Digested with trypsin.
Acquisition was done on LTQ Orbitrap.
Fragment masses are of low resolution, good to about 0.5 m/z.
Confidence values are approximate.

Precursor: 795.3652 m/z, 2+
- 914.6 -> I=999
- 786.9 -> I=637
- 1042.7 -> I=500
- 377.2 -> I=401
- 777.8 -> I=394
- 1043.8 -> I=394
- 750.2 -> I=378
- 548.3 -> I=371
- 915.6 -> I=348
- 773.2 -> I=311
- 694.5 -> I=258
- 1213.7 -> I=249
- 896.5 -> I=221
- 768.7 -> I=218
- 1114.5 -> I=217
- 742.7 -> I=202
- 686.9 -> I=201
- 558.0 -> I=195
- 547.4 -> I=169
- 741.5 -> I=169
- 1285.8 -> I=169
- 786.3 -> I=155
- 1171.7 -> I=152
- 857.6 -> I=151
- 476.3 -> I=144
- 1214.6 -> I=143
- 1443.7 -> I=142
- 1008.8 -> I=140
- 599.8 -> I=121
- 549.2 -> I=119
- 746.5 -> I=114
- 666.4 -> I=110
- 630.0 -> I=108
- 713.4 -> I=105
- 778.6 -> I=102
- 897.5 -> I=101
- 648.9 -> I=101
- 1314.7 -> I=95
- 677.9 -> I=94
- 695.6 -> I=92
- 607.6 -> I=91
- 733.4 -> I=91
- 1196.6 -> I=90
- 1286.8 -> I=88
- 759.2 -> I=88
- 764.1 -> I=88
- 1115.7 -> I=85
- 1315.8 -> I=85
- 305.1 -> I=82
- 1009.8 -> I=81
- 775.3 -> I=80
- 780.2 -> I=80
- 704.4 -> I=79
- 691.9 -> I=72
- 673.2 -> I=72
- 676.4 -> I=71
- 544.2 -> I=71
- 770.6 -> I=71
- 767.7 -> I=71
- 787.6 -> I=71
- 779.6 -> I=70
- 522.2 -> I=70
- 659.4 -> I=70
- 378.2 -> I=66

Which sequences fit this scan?
[Carbamidomethyl]-C[Carbamidomethyl]SNEKGYFAVTEK
Certainty: probable, 90%
Lower-ranked matches: none in contention

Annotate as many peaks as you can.
y8+ = 914.6, y9+ = 1042.7, y3+ = 377.2, y9+ M+1 = 1043.8, b4+ = 548.3, y8+ M+1 = 915.6, y6+ = 694.5, b10+ = 1213.7, b7+ = 896.5, b9+ = 1114.5, y12++ = 686.9, b9++ = 558.0, y5+ = 547.4, y11+ = 1285.8, y10+ = 1171.7, y7+ = 857.6, y4+ = 476.3, b10+ M+1 = 1214.6, b12+ = 1443.7, b4+ M+1 = 549.2, b11+ = 1314.7, y6+ M+1 = 695.6, b10++ = 607.6, b6+ = 733.4, b10-NH3+ = 1196.6, y11+ M+1 = 1286.8, b9+ M+1 = 1115.7, b11+ M+1 = 1315.8, b2+ = 305.1, b5+ = 676.4, b5-NH3+ = 659.4, y3+ M+1 = 378.2